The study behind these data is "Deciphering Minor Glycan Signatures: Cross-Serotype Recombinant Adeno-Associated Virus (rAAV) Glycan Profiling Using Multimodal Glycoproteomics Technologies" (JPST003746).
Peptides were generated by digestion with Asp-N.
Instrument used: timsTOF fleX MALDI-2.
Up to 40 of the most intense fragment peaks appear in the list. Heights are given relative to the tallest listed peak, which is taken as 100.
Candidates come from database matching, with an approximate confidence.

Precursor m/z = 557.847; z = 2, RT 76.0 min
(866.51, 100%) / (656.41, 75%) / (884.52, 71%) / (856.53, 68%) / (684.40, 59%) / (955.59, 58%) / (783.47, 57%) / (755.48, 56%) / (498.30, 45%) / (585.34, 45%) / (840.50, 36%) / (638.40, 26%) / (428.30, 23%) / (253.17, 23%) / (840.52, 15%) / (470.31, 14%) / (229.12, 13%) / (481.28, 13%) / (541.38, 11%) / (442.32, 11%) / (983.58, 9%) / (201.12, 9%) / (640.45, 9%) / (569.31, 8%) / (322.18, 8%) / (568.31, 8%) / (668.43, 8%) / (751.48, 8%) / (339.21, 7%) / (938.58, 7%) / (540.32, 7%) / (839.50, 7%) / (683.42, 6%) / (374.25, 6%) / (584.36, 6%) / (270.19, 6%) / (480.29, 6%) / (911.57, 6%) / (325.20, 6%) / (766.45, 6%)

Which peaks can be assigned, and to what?
b2+ +DL 229.12; b4+ +LR 498.30; b5+ +S 585.34; b6+ +V 684.40; b7+ +V 783.47; b8+ +T 884.52; b9+ +V 983.58; y7-H2O+ 755.48; b4-H2O+ 480.29; b4-NH3+ 481.28; b5-NH3+ 568.31; b7-NH3+ 766.45; b8-H2O+ 866.51; a2+ 201.12; a6+ 656.41; a8+ 856.53; a9+ 955.59; internal-LR 270.19

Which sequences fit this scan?
DLLRSVVTVI 99%

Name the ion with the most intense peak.
The peak at m/z 866.51 is assigned to b8-H2O+, which represents the first 8 residues (DLLRSVVT), charge 1+ after loss of water.

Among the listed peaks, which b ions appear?
b2, b4, b5, b6, b7, b8 and b9.

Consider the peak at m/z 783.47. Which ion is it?
The ion b7+ accounts for m/z 783.47: the first 7 residues (DLLRSVV), charge 1+.